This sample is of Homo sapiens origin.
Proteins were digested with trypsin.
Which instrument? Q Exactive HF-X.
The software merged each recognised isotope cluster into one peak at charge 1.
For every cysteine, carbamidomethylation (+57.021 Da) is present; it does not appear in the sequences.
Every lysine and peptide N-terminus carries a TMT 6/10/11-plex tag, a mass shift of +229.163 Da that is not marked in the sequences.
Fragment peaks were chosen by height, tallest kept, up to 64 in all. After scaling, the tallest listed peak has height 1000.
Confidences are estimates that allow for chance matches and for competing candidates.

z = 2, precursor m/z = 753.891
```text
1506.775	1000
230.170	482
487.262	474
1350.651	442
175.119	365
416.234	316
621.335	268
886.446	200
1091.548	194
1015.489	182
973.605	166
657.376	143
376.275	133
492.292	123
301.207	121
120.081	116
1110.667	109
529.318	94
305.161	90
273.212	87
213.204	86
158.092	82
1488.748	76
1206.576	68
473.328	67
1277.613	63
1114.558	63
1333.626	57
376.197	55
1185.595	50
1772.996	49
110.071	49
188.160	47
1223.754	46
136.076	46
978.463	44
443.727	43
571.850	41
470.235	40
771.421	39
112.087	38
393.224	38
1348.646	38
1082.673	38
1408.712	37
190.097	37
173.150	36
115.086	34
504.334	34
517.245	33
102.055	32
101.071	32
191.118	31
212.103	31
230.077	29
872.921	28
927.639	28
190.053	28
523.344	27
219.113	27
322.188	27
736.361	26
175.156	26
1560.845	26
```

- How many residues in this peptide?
  It has 11 residues.

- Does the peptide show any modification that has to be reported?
  No, none.

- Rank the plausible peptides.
  ADLQNDEVAFR
Conf.: confident
Alternative assignments: n/a

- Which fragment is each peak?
  immonium Q at 101.07, immonium E at 102.06, immonium R-NH3 at 112.09, immonium F at 120.08, y(1)-NH3 at 158.09, y(1) at 175.12, internal AF-CO at 191.12, internal AF at 219.11, internal ND at 230.08, whole tag at 230.17, a(1) at 273.21, b(1) at 301.21, y(2)-NH3 at 305.16, y(2) at 322.19, y(3)-NH3 at 376.20, y(3) at 393.22, b(2) at 416.23, y(4) at 492.29, b(3) at 529.32, y(5) at 621.34, b(4) at 657.38, y(6) at 736.36, b(5) at 771.42, b(6) at 886.45, y(8) at 978.46, b(7) at 1015.49, y(9) at 1091.55, b(8) at 1114.56, b(9) at 1185.60, y(10) at 1206.58, p at 1506.78